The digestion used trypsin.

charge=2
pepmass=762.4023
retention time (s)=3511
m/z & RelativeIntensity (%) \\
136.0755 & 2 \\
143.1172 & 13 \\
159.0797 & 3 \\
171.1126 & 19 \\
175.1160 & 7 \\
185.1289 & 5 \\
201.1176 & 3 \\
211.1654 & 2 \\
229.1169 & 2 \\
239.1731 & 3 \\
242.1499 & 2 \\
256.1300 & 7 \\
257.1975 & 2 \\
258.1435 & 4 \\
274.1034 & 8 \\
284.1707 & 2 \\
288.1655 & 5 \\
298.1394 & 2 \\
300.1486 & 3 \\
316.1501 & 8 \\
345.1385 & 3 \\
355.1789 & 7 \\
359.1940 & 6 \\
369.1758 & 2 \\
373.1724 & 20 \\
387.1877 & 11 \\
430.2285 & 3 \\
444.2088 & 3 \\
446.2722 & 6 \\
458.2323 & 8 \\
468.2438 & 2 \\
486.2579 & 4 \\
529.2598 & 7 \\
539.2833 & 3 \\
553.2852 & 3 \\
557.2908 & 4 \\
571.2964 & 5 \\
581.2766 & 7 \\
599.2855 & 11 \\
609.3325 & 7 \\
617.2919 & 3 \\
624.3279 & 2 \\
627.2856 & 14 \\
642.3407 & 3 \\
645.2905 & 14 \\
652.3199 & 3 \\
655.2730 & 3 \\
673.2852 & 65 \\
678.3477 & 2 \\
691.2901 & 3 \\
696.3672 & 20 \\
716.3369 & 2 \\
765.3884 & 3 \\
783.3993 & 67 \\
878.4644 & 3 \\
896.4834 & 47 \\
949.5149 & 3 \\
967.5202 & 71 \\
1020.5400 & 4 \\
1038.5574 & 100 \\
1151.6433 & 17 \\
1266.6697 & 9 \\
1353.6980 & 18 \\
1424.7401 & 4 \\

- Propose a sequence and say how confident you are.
  VASDIAALSSYGTIR, 99%

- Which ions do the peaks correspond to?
  imm Y at 136.0755, a2 at 143.1172, b2 at 171.1126, y1 at 175.1160, int(IA) at 185.1289, int(DI) at 229.1169, b3 at 258.1435, int(ASD) at 274.1034, int(SDI-H2O) at 298.1394, int(SDI) at 316.1501, int(ALSS) at 359.1940, b4 at 373.1724, int(ASDI) at 387.1877, y4 at 446.2722, b5-H2O at 468.2438, b5 at 486.2579, b6-H2O at 539.2833, b6 at 557.2908, y5 at 609.3325, y6 at 696.3672, y7-H2O at 765.3884, y7 at 783.3993, y8-H2O at 878.4644, y8 at 896.4834, y9-H2O at 949.5149, y9 at 967.5202, y10-H2O at 1020.5400, y10 at 1038.5574, y11 at 1151.6433, y12 at 1266.6697, y13 at 1353.6980, y14 at 1424.7401

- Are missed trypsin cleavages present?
  Zero.

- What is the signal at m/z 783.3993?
  The ion at m/z 783.3993 is y7, corresponding to the last 7 residues (SSYGTIR), charge 1+.